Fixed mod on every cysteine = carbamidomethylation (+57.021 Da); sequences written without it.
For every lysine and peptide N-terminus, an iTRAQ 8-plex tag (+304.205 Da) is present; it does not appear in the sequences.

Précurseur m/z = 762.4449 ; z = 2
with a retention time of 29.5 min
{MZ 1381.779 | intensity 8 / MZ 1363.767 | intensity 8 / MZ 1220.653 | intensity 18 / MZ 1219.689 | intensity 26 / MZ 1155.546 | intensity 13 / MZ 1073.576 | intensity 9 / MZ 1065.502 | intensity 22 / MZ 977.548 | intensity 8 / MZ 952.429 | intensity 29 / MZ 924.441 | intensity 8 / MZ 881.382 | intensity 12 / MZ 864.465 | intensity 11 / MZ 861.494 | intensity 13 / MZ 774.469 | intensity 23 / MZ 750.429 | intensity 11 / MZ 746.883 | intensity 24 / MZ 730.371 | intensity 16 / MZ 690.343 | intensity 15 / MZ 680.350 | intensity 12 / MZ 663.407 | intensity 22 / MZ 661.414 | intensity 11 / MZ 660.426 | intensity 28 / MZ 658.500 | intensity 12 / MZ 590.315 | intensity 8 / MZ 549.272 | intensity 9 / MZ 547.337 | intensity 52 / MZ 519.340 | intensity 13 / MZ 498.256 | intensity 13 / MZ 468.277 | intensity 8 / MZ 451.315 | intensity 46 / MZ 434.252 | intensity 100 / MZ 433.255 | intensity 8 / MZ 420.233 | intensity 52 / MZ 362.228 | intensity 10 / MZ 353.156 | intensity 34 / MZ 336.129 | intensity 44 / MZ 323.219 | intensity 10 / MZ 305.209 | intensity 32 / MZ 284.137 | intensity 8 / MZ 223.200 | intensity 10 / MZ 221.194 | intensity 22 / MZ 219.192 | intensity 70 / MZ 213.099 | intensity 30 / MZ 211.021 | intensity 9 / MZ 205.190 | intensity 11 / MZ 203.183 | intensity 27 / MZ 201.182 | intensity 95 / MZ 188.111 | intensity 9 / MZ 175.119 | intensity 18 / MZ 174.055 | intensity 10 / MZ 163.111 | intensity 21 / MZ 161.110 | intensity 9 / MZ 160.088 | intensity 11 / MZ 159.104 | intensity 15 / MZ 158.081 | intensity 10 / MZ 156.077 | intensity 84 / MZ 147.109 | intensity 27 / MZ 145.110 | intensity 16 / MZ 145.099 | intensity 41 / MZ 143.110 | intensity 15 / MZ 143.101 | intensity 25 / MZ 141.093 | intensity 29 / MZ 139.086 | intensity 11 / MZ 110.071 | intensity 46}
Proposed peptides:
- EILNSPDK (near certain)
Elemental formula: C53[13C]14H114N16[15N]2O21; Explained intensity: 25%; Bond coverage: 6 of 7; Source protein: 14-3-3 protein zeta (C7M84_000361, A0A423TWV0)
Peaks accounted for: b1+ 434.252; b2+ 547.337; y1+ 451.315; intact tag 305.209; b3+ 660.426; b4+ 774.469; y3+ 663.407; a2+ 519.340; b5+ 861.494; y5+ 864.465; y4+ 750.429; b7+ 1073.576; y6+ 977.548

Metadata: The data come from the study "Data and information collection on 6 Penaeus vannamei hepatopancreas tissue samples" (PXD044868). Biological source: Penaeus vannamei. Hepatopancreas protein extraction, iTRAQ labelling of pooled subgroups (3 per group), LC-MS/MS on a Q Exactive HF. The sample: material: hepatopancreas; treatment: white spot syndrome virus infection; time: 12 h post infection. enzyme=trypsin. Instrument of acquisition: Q Exactive HF.